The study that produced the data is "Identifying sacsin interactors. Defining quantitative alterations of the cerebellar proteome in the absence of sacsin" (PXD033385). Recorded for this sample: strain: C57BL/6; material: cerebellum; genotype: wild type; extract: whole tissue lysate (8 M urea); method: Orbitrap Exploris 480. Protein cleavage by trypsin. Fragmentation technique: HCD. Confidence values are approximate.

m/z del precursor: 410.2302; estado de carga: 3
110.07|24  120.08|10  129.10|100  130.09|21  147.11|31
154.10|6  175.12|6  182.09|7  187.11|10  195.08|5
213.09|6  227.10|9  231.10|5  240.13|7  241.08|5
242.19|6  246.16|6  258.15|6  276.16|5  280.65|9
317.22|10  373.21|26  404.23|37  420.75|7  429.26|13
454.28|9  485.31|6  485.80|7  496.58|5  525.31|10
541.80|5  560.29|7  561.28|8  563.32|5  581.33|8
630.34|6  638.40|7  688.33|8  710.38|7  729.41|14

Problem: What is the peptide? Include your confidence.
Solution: EEIKVEKPEK
Reliability: 99%
Lower-ranked matches: none

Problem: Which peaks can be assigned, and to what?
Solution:
129.10  y1-H2O
404.23  p-H2O 3+
147.11  y1
373.21  y3
130.09  y1-NH3
729.41  y6
429.26  y7 2+
187.11  y3 2+
227.10  internal-PE
581.33  b5-H2O
485.80  y8 2+
420.75  y7-NH3 2+
710.38  b6-H2O
258.15  y2-H2O
485.31  internal-KVEK
630.34  y5
242.19  internal-IK
276.16  y2
231.10  a2
541.80  b9 2+
241.08  b2-H2O

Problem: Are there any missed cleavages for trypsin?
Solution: Yes, 1; the enzyme did not cut after K4.

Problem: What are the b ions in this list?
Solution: b9.

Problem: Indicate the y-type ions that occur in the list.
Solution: y1, y2, y3, y5, y6, y7 and y8.